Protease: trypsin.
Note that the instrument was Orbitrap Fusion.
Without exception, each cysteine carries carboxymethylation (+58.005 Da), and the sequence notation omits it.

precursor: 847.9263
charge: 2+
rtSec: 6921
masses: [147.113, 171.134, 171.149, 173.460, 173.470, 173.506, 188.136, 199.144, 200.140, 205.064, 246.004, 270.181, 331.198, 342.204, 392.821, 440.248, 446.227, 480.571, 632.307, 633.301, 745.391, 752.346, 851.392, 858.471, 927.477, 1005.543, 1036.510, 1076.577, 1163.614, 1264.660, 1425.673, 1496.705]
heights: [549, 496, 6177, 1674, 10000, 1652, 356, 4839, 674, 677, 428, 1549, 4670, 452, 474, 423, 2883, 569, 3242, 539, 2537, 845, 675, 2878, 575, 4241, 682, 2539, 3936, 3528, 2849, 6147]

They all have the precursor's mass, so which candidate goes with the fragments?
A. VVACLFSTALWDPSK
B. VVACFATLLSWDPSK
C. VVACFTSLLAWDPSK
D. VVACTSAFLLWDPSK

D
Matched fragment ions of the b and y series: 10 for A, 9 for B, 9 for C and 14 for D.

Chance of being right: 99%
Marked peaks: {"147.113": "y1", "171.149": "a2", "199.144": "b2", "270.181": "b3", "331.198": "y3", "446.227": "y4", "632.307": "y5", "745.391": "y6", "858.471": "y7", "1005.543": "y8", "1076.577": "y9", "1163.614": "y10", "1264.660": "y11", "1425.673": "y12", "1496.705": "y13"}